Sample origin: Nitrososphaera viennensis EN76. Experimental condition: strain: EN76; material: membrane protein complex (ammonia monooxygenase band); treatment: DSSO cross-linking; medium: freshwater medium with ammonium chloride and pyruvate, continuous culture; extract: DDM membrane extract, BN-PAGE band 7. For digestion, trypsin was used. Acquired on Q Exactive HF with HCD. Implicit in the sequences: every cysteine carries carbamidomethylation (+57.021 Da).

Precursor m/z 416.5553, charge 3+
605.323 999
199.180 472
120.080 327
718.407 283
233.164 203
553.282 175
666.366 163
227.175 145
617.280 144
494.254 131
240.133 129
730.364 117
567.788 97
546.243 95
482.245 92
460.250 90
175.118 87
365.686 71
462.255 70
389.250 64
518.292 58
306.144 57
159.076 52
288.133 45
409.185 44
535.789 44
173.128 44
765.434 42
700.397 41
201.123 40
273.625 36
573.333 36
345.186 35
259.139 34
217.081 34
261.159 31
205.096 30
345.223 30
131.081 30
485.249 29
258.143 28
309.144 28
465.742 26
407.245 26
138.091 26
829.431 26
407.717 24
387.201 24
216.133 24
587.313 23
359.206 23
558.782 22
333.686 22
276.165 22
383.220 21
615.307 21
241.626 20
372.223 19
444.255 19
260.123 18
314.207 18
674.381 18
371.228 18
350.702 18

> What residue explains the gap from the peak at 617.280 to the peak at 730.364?
Gap: 113.084 | Match: leucine or isoleucine (L/I) | Residue mass: 113.084

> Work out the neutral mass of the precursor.
1246.644 Da. Working: subtract the proton mass 1.00728 from the m/z, then multiply by 3.

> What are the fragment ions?
175.12 [y1]; 409.19 [y3]; 205.10 [y3 2+]; 546.24 [y4]; 273.63 [y4 2+]; 617.28 [y5]; 309.14 [y5 2+]; 730.36 [y6]; 365.69 [y6 2+]; 829.43 [y7]; 465.74 [y8 2+]; 494.25 [y9 2+]; 567.79 [y10 2+]; 261.16 [b2]; 518.29 [b5]; 345.19 [y3-CH4SO]; 482.25 [y4-CH4SO]; 241.63 [y4-CH4SO 2+]; 553.28 [y5-CH4SO]; 666.37 [y6-CH4SO]; 333.69 [y6-CH4SO 2+]; 765.43 [y7-CH4SO]; 462.26 [y9-CH4SO 2+]; 485.25 [y9-H2O 2+]; 535.79 [y10-CH4SO 2+]; 558.78 [y10-H2O 2+]; 233.16 [a2]; 240.13 [internal GTV-H2O]; 258.14 [internal GTV]; 288.13 [internal FGT-H2O]; 306.14 [internal FGT]; 314.21 [internal TVL]; 371.23 [internal GTVL]; 120.08 [imm. F]

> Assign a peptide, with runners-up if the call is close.
IFGTVLAHSM(ox)R (confidence 0.99)

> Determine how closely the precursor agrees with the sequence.
The calculated m/z is 416.5570, so the error is -4.1 ppm.